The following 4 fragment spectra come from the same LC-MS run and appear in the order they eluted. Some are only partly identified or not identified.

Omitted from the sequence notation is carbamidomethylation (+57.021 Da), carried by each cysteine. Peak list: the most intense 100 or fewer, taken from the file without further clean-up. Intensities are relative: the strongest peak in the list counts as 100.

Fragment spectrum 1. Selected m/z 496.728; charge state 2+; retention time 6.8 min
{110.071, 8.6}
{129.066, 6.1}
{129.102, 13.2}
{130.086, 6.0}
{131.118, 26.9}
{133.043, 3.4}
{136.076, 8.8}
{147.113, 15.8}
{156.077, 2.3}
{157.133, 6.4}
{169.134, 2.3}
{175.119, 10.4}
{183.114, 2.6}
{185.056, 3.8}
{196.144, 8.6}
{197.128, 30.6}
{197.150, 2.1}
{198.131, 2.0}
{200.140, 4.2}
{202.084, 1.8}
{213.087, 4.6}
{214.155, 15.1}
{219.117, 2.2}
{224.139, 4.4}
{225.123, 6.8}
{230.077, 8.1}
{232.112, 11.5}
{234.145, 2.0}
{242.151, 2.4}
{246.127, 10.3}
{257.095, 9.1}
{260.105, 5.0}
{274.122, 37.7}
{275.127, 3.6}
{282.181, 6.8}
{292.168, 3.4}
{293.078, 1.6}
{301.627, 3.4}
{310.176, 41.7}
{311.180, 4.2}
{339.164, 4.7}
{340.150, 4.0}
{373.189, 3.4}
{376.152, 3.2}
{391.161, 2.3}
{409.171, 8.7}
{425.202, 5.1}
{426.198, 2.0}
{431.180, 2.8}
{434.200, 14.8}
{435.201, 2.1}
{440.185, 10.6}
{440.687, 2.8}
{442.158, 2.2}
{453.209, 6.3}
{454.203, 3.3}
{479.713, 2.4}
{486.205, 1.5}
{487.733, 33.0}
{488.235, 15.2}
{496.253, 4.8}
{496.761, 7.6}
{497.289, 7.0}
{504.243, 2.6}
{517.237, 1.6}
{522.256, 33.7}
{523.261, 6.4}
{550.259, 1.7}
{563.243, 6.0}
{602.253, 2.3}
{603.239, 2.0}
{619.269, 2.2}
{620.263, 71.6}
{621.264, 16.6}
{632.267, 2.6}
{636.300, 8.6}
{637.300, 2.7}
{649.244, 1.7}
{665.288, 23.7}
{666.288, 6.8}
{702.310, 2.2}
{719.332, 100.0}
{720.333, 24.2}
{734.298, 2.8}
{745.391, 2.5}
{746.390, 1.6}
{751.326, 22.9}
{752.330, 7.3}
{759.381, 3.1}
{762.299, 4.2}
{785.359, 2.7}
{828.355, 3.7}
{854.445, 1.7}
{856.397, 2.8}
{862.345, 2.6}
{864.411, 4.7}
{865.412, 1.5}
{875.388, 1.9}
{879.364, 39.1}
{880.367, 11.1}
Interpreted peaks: nothing assigned
Peptide: no reliable match
Some peaks fit a peptide that may have been co-isolated: QIDNPDYK [z=2] - 147.113 = y1; 242.151 = b2; 310.176 = y2; 425.202 = y3; 522.256 = y4; 636.300 = y5; 751.326 = y6; 864.411 = y7

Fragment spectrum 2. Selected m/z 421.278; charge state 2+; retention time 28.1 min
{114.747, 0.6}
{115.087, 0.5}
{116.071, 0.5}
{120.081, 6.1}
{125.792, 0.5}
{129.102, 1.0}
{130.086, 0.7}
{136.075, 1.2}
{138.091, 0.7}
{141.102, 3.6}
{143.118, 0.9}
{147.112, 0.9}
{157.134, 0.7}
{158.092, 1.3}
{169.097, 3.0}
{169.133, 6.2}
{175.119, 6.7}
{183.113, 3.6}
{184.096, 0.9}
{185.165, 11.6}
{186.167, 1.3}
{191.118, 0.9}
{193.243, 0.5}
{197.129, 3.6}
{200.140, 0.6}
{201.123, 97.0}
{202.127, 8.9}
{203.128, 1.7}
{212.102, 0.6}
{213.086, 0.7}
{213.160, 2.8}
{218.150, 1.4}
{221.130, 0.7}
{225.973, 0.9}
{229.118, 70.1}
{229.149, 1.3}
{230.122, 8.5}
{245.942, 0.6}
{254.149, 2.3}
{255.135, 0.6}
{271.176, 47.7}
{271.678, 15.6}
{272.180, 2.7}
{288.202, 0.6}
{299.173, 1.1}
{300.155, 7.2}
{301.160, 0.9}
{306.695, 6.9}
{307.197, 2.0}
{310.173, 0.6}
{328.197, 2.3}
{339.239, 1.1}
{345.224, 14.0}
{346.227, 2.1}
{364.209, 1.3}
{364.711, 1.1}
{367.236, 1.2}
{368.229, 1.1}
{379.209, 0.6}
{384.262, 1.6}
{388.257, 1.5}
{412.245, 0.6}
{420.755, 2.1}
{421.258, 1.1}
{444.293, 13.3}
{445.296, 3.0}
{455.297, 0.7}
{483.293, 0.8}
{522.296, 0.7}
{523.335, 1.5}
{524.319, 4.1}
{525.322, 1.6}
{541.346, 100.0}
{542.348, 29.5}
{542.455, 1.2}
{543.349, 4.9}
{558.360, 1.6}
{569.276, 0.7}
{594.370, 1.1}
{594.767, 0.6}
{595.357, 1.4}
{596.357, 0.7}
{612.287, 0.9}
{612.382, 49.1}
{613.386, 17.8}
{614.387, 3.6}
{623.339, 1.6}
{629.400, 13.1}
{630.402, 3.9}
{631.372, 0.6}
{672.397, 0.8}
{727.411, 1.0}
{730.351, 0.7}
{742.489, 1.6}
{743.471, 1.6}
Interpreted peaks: 175.119 = y1 +R; 629.400 = y5; 742.489 = y6 +L; 213.160 = b2 +VL; 158.092 = y1-NH3; 185.165 = a2; 186.167 = a2 13C; 630.402 = y5 13C
Peptide: VLRAARR - 0.50 or VIAGIGLAK - 0.05
Different peptides fit this precursor.

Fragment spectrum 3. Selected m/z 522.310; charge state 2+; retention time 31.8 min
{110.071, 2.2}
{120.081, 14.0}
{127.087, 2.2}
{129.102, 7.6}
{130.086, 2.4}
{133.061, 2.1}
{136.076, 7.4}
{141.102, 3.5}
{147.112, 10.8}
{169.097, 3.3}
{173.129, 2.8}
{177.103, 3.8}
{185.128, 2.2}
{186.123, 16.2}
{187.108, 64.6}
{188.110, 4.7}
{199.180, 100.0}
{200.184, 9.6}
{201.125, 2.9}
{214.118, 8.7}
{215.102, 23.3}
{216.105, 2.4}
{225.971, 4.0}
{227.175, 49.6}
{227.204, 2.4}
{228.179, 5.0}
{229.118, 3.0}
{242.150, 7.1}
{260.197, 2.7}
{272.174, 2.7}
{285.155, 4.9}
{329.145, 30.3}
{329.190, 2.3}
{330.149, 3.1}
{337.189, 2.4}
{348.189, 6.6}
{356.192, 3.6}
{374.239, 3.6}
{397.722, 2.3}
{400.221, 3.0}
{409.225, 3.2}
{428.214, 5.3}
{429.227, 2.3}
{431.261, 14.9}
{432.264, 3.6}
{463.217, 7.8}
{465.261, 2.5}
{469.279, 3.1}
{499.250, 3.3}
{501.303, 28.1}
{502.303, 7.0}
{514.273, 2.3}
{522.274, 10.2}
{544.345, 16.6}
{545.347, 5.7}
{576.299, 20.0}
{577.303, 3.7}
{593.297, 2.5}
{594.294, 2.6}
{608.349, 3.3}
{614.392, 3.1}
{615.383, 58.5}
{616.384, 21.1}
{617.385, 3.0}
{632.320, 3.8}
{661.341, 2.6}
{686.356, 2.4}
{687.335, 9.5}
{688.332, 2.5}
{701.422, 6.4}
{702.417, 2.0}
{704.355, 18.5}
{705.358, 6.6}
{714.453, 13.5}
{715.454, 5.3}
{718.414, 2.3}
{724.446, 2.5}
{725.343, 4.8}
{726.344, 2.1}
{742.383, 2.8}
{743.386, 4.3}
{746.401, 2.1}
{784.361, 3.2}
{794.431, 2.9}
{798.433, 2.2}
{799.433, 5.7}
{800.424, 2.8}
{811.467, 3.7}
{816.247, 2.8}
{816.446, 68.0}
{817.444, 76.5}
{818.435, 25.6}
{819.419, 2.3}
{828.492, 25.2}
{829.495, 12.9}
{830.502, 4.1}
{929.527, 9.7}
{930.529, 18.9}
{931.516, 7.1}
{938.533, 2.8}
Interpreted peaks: nothing assigned
Peptide: no reliable match
Some peaks fit a peptide that may have been co-isolated: DVNVAIGNIK [z=2] - 147.112 = y1; 215.102 = b2; 260.197 = y2; 329.145 = b3; 374.239 = y3; 428.214 = b4; 431.261 = y4; 499.250 = b5; 544.345 = y5; 615.383 = y6; 714.453 = y7; 828.492 = y8

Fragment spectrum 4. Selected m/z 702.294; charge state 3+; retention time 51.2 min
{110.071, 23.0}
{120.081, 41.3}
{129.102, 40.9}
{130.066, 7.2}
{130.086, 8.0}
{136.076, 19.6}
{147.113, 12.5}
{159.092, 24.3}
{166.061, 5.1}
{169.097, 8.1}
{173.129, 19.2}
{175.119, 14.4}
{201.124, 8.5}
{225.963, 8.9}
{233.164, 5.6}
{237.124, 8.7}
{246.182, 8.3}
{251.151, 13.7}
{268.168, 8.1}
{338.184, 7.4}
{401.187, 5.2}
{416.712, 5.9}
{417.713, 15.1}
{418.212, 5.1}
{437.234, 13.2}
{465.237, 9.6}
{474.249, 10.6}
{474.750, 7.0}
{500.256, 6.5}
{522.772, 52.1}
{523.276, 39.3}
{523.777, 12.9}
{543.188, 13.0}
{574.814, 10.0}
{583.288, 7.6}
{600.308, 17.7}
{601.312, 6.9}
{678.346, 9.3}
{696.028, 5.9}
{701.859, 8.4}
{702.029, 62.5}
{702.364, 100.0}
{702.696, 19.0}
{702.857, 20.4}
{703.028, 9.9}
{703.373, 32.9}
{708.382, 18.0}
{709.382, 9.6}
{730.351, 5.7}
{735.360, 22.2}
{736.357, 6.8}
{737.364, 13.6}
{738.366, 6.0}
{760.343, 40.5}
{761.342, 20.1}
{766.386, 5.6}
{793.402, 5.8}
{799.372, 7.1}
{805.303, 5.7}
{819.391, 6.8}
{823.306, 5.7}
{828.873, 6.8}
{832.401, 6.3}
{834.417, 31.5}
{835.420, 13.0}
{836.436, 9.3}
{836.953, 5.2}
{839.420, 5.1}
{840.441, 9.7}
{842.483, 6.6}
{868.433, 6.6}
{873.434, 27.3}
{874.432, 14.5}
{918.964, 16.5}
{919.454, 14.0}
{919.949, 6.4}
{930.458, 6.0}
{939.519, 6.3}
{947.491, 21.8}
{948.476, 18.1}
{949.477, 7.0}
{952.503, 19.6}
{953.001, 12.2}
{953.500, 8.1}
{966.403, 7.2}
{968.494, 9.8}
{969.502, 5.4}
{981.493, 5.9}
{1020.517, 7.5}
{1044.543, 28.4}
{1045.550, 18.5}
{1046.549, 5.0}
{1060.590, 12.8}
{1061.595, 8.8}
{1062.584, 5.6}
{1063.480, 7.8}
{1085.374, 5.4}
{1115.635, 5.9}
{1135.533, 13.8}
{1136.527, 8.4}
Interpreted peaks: 175.119 = y1 +R; 338.184 = y2 +Y; 600.308 = y4 +YV; 760.343 = y5 +C; 873.434 = y6 +L; 1020.517 = y7 +F; 1135.533 = y8 +D; 823.306 = b8; 1085.374 = b10 +M[+15.9949]D; 543.188 = b10(2+); 583.288 = y4-NH3; 805.303 = b8-H2O; 110.071 = Imm-H; 120.081 = Imm-F; 136.076 = Imm-Y; 601.312 = y4 13C; 761.342 = y5 13C; 874.432 = y6 13C; 1136.527 = y8 13C
Peptide: SM[+15.9949]HGGSSYM[+15.9949]DFLCYVYR - 0.90
Formula: C91H129N23O29S3
Explained intensity: 21%
Cleavages seen: 8 of 16
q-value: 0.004

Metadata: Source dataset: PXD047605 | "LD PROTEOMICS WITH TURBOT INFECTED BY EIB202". Species: Scophthalmus maximus. Sample conditions: material: liver lipid droplets; time: 48 hours post-injection; treatment: PBS injection (control). Protease: trypsin. Run on Q Exactive HF, fragmented with HCD.